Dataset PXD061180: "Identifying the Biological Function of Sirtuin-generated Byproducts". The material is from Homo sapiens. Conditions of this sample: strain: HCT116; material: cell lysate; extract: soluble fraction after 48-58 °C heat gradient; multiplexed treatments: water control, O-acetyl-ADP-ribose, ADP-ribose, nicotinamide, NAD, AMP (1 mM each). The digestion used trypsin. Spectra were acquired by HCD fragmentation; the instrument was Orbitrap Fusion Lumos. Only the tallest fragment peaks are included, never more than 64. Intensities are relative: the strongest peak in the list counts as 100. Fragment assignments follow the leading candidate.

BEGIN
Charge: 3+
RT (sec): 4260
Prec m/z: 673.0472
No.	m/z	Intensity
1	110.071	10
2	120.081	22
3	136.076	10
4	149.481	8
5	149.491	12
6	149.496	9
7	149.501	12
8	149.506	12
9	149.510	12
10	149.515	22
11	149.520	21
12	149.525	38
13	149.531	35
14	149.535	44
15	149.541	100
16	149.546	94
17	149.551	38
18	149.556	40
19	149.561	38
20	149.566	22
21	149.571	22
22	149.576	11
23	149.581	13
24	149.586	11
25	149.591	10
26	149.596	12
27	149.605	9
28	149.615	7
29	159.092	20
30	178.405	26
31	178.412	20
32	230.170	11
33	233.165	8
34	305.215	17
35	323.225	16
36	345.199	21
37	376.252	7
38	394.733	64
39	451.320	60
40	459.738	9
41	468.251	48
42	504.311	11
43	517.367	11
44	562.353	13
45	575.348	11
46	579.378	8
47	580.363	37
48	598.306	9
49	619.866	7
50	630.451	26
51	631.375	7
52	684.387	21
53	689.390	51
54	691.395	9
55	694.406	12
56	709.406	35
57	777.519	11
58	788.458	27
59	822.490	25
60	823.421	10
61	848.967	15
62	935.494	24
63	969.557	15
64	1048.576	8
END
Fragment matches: 451.32 y1+ +K[TMTpro], 580.36 y2+ +E, 709.41 y3+ +E, 822.49 y4+ +L, 969.56 y5+ +F, 376.25 b1+ +[TMTpro]-A, 504.31 b2+ +Q, 575.35 b3+ +A, 689.39 b4+ +N, 788.46 b5+ +V, 935.49 b6+ +M[Oxidation], 1048.58 b7+ +L, 562.35 y2-H2O+, 691.40 y3-H2O+, 120.08 immonium F, 305.22 cleaved tag
ID: [TMTpro]-AQANVM[Oxidation]LFLEEK[TMTpro], probability 0.99
Mods: a TMTpro tag on the N-terminus, oxidation on M6 and a TMTpro tag on K12
Calculated mass: 2016.1211 Da
Precursor error: -0.7 ppm
Bond coverage: 11 of 11
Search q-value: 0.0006
Measured neutral mass: 2016.120 Da